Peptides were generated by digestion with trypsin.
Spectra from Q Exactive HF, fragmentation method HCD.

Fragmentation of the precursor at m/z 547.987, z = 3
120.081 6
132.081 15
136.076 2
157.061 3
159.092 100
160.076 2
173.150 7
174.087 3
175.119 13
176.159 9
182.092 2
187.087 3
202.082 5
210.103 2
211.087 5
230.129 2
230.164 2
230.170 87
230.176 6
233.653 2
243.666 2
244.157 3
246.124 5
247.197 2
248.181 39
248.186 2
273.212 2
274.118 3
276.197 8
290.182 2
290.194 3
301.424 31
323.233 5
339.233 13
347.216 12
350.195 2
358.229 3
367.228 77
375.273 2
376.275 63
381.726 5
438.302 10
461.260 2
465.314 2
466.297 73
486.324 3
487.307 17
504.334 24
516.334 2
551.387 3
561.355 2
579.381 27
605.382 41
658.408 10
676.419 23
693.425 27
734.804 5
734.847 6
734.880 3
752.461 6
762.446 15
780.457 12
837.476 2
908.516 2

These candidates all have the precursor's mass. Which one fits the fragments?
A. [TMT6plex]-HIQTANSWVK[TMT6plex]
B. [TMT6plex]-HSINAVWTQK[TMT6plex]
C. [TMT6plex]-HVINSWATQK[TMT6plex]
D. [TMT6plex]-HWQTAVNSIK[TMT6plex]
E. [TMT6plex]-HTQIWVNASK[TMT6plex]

Result: C, [TMT6plex]-HVINSWATQK[TMT6plex]. The b and y ion matches total 3 for A, 4 for B, 12 for C, 2 for D and 2 for E.

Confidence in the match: confident, 99%
Assigned peaks: [(376.28, "y1+"), (504.33, "y2+"), (605.38, "y3+"), (676.42, "y4+"), (367.23, "b1+"), (466.30, "b2+"), (233.65, "b2++"), (579.38, "b3+"), (290.19, "b3++"), (693.43, "b4+"), (347.22, "b4++"), (780.46, "b5+"), (486.32, "y2-H2O+"), (487.31, "y2-NH3+"), (244.16, "y2-NH3++"), (658.41, "y4-H2O+"), (762.45, "b5-H2O+"), (381.73, "b5-H2O++"), (339.23, "a1+"), (438.30, "a2+"), (551.39, "a3+"), (752.46, "a5+"), (174.09, "internal-NS-CO"), (202.08, "internal-NS"), (246.12, "internal-SW-CO"), (274.12, "internal-SW"), (159.09, "immonium W"), (230.17, "whole tag")]